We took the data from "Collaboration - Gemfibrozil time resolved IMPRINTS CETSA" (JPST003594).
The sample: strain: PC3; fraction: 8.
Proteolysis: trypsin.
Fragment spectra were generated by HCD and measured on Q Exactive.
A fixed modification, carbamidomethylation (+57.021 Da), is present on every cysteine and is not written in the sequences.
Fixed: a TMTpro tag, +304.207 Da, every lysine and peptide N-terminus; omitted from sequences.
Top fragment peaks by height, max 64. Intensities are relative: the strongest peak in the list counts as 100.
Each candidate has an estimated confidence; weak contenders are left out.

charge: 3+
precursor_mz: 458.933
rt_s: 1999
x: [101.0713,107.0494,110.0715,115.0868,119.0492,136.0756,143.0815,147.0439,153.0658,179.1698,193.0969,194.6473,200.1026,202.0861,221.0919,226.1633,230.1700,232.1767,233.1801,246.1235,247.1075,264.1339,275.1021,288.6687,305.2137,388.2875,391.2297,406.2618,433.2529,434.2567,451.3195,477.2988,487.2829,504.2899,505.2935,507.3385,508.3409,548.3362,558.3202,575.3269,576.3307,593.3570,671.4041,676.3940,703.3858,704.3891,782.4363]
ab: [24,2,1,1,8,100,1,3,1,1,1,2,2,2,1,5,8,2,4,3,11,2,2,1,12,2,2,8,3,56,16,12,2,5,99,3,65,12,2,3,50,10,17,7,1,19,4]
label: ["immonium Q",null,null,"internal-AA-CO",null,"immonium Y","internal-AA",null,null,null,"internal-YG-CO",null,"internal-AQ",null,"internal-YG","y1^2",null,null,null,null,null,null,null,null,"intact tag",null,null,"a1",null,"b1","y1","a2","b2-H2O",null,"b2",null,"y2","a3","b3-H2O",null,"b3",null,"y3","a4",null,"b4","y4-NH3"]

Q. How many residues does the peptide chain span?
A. A total of 7 residues.

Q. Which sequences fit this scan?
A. {"EAAQYGK": "confident"}

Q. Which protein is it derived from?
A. Thioredoxin reductase 1, cytoplasmic (TXNRD1, Q16881), residues 180 to 186.

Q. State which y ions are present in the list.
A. y1, y2 and y3.

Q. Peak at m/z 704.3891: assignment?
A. m/z 704.3891: b4, the first 4 residues (EAAQ), charge 1+.